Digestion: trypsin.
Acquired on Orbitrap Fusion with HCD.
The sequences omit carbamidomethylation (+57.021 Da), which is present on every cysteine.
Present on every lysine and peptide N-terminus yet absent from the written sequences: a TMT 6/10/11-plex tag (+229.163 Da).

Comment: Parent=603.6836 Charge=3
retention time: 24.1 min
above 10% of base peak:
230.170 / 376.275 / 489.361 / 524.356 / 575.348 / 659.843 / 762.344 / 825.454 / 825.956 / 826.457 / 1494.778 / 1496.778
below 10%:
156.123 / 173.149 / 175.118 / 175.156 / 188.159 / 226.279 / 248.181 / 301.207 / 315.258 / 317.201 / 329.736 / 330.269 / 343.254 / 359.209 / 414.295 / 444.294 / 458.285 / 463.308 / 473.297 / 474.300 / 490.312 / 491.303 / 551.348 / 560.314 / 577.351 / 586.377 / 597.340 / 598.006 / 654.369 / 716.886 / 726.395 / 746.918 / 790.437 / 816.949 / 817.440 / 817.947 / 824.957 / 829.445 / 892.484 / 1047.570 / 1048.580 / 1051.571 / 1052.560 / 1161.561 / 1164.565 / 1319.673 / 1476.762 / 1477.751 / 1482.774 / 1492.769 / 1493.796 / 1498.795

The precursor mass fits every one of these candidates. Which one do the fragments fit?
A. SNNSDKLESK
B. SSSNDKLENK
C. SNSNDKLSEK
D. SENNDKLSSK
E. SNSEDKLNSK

SNSEDKLNSK, labeled E. Matched b and y ions stand at 4 for A, 4 for B, 3 for C, 4 for D and 8 for E.

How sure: very strong, 99%
Fragment matches: 230.170: cleaved tag; 317.201: b1; 376.275: y1; 463.308: y2; 524.356: y5++; 560.314: b6++; 577.351: y3; 598.006: p-NH3+++; 746.918: y9++; 762.344: b5